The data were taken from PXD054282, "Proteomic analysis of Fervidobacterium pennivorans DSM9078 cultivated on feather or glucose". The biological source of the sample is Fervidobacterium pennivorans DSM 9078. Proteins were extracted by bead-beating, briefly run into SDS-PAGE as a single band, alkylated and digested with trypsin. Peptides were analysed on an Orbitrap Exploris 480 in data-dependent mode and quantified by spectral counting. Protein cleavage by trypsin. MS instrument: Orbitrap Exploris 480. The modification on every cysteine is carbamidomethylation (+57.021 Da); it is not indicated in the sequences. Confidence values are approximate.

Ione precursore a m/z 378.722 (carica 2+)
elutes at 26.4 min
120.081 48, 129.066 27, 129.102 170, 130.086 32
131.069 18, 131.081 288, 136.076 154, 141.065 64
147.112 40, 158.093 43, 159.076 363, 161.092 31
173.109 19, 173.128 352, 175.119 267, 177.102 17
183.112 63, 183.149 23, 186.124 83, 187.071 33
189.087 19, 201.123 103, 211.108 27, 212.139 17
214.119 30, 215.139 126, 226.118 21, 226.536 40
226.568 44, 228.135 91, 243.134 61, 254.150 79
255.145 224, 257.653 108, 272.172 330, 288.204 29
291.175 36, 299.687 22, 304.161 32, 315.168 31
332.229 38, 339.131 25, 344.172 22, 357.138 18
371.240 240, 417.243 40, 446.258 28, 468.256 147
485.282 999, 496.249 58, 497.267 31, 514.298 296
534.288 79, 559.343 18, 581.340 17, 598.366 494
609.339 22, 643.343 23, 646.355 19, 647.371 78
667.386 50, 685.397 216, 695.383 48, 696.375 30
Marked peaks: 175.119 [y1 +R], 272.172 [y2 +P], 371.240 [y3 +V], 485.282 [y4 +N], 598.366 [y5 +L], 299.687 [y5^2], 685.397 [y6 +S], 159.076 [b2 +AS], 158.093 [y1-NH3], 255.145 [y2-NH3], 468.256 [y4-NH3], 581.340 [y5-NH3], 291.175 [y5-NH3^2], 667.386 [y6-H2O], 141.065 [b2-H2O], 254.150 [b3-H2O], 131.081 [a2], 173.128 [internal SL-CO], 183.112 [internal SL-H2O], 186.124 [internal NV-CO], 201.123 [internal SL], 214.119 [internal NV], 228.135 [internal LN], 315.168 [internal SLN]
Rank 1: ASLNVPR, 0.99
Modified residues: none; Molecular formula: C32H57N11O10; Calculated mass: 755.4290 Da; Matched intensity: 70%; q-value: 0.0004; Protein's organism: Fervidobacterium pennivorans; Neutral mass: 755.429 Da; Order not fixed by the main ion series: none